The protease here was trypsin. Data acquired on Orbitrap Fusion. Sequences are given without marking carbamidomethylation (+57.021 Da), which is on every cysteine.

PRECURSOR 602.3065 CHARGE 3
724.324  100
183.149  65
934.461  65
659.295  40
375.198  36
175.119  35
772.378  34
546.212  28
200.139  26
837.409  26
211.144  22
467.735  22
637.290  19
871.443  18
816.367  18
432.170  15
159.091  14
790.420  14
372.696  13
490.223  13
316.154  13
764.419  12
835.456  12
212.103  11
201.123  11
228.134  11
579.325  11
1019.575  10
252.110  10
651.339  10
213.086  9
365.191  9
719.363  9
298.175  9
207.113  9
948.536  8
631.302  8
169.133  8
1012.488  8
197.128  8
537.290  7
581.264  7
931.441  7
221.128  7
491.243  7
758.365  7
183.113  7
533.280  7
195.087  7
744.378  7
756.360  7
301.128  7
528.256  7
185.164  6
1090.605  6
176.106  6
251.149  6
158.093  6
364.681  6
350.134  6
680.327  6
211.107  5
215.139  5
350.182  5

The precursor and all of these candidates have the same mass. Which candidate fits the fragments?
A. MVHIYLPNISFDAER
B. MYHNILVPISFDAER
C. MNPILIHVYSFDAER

Option B, MYHNILVPISFDAER. b and y ions matched: 7 for A, 13 for B and 5 for C.

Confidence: 0.99
Labelled peaks:
y6 724.324
internal PI-28 183.149
y8 934.461
b5 659.295
y3 375.198
y1 175.119
b6 772.378
b4 546.212
internal NI-28 200.139
y7 837.409
internal PI 211.144
y8(2+) 467.735
y5 637.290
b7 871.443
b3 432.170
y4 490.223
internal IS 201.123
internal NI 228.134
internal HN 252.110
internal HNI 365.191
internal PIS 298.175
a5 631.302
internal VP-28 169.133
internal VP 197.128
internal IS-18 183.113
internal YH 301.128
internal YHNI 528.256
y1-17 158.093
internal SFD 350.134